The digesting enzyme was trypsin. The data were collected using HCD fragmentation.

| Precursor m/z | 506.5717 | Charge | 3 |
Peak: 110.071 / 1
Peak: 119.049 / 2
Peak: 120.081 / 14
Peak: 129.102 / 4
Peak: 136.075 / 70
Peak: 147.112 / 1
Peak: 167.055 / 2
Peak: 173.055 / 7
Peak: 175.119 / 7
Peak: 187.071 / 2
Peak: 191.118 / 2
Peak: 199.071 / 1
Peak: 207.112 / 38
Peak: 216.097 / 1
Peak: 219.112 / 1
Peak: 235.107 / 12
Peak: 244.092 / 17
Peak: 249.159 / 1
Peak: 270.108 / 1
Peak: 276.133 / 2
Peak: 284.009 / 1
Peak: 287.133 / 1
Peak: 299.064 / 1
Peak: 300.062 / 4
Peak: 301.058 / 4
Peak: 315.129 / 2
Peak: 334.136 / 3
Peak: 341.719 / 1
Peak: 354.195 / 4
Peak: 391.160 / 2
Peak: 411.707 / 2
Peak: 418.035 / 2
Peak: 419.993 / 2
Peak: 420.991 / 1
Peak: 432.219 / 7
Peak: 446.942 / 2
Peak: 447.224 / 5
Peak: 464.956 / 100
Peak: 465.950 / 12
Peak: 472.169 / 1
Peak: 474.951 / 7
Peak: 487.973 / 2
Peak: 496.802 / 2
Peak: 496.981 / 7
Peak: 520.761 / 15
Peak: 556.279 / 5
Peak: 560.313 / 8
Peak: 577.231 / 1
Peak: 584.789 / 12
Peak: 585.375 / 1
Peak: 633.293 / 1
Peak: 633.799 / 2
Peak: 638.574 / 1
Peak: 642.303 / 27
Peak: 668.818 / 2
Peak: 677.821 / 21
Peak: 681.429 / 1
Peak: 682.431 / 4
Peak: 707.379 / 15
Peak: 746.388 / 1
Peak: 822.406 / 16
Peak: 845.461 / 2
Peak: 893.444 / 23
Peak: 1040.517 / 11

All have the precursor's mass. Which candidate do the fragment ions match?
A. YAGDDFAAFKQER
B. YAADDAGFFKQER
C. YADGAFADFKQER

Option: C; peptide: YADGAFADFKQER. Matched fragment ions of the b and y series: 9 for A, 8 for B and 16 for C.

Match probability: 99%
Peak annotations:
ion	m/z
Imm-F	120.081
Imm-Y	136.075
int(DG)	173.055
y1	175.119
int(AD)	187.071
int(AF-CO)	191.118
a2	207.112
int(AF)	219.112
b2	235.107
int(ADG)	244.092
int(GAF)	276.133
y2-NH3	287.133
int(ADGA)	315.129
int(FAD)	334.136
y5++	354.195
int(DGAF)	391.160
y6++	411.707
y3	432.219
y7++	447.224
y8++	520.761
y9++	556.279
y4	560.313
y10++	584.789
y11-H2O++	633.293
y11-H2O++ isotope	633.799
y11++	642.303
y12-H2O++	668.818
y12++	677.821
y5	707.379
y6	822.406
y7	893.444
y8	1040.517